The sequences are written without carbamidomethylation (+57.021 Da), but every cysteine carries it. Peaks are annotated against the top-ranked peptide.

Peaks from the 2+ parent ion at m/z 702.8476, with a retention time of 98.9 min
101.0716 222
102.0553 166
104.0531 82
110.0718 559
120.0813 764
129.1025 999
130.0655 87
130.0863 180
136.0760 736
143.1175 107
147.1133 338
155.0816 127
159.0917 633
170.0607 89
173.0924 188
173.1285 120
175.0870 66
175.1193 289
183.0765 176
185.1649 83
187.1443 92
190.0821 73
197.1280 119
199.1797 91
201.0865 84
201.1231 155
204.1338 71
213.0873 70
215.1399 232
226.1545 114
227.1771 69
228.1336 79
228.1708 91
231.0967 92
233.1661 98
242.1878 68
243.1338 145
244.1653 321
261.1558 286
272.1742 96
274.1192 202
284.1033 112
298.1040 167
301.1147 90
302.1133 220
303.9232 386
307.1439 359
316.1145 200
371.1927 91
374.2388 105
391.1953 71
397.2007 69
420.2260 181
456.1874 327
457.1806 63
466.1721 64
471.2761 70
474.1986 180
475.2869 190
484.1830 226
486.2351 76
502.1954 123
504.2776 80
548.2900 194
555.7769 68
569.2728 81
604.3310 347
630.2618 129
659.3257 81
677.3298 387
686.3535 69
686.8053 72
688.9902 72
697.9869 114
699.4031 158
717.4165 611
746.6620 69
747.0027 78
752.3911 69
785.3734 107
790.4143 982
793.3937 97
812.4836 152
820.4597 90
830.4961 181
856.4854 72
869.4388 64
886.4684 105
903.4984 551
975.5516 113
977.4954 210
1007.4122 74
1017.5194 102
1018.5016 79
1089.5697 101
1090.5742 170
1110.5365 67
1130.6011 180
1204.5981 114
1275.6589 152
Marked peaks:
147.1133	y1
307.1439	y2
420.2260	y3
548.2900	y4
677.3298	y5
790.4143	y6
903.4984	y7
1089.5697	y8
1204.5981	y9
1275.6589	y10
201.0865	b2
316.1145	b3
502.1954	b4
129.1025	y1-H2O
130.0863	y1-NH3
659.3257	y5-H2O
886.4684	y7-NH3
183.0765	b2-H2O
298.1040	b3-H2O
484.1830	b4-H2O
102.0553	a1
173.0924	a2
474.1986	a4
371.1927	int(LEQ)
486.2351	int(ADWI)
101.0716	imm(Q)
159.0917	imm(W)
Suggested sequence: EADWILEQLCK
How sure: 0.99
Competing matches: none in contention
Monoisotopic mass: 1403.6755 Da | Matched intensity: 39% | Bond coverage: 10 of 10 | Organism: Mus musculus | Order taken from the database: none
Apparently also in the isolation window: VKVGLSDLYNGQILETIGGK (3+, m/z 702.06): y2 204.1338, b2 228.1708, y3 261.1558, y4 374.2388, y5 475.2869, y6 604.3310, b7 699.4031, y7 717.4165, b8 812.4836, y8 830.4961, b9 975.5516

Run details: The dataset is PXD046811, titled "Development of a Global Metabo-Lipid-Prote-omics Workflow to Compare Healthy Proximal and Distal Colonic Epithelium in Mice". Taxon: Mus musculus. Conditions of this sample: genotype: wild type; health: healthy. For digestion, trypsin was used. Fragment spectra were generated by HCD and measured on Q Exactive HF-X.